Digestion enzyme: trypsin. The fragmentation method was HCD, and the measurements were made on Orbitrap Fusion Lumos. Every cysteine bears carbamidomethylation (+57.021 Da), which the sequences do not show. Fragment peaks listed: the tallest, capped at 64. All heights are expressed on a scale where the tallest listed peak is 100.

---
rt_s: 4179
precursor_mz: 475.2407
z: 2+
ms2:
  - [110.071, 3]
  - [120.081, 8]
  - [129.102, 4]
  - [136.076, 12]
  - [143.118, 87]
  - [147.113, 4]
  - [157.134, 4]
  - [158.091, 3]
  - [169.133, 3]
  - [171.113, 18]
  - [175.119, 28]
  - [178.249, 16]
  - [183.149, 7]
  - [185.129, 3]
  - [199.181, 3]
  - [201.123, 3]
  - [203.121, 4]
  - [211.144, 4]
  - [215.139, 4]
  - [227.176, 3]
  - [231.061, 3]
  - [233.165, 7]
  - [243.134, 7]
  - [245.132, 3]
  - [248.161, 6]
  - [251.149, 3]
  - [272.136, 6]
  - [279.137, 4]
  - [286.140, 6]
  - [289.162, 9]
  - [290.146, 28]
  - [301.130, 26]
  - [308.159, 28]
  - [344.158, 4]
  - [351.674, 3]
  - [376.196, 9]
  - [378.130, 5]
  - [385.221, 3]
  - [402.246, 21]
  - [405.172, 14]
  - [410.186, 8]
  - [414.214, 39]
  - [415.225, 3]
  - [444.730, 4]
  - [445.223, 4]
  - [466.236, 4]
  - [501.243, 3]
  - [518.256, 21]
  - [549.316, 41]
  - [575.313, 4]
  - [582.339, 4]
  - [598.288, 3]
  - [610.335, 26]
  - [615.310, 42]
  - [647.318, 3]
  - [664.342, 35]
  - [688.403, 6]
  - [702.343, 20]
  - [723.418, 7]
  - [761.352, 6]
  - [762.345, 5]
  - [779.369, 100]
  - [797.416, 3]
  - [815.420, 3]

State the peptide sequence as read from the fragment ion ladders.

The precursor, m/z 475.2407 with charge state 2+, has neutral mass 948.467 Da.

For the y series, read from the C-terminus and start from water plus a proton (19.018):
y1 175.119: +156.101 = R
y2 289.162: +114.043 = N
y3 402.246: +113.084 = L/I
y4 549.316: +147.070 = F
y5 664.342: +115.026 = D
y6 779.369: +115.027 = D
Interval from the last y ion to the full peptide (MH+): 170.11 = a gap that may be A + V, or G + L/I (this step gives no order)

b ladder (N-terminus first), start = proton (1.007):
b2 171.113: +170.106 = a gap that may be A + V, or G + L/I (this step gives no order)
b3 286.140: +115.027 = D

These singly charged ions give only part of the sequence: (170.106 Da)DDFLNR. Any L could be I.

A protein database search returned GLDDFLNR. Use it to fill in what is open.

GL weighs 170.106, for the gap of 170.106.
The peptide's calculated mass is 948.466 Da.

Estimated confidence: 0.99
Ion assignments: [(779.369, "y6"), (143.118, "a2"), (549.316, "y4"), (664.342, "y5"), (175.119, "y1"), (402.246, "y3"), (171.113, "b2"), (289.162, "y2"), (120.081, "imm. F"), (272.136, "y2-17"), (286.140, "b3"), (761.352, "y6-18"), (762.345, "y6-17"), (378.130, "int. DDF"), (466.236, "prec-18^2"), (231.061, "int. DD"), (385.221, "y3-17"), (158.091, "y1-17"), (647.318, "y5-17")]
Likely co-fragmented peptide: YHLPVLSPLDDR, charge 3, m/z 475.59; its peaks: y2 290.146, b2 301.130, y3 405.172, b3 414.214, y4 518.256, b5 610.335, y5 615.310, y6 702.343, b6 723.418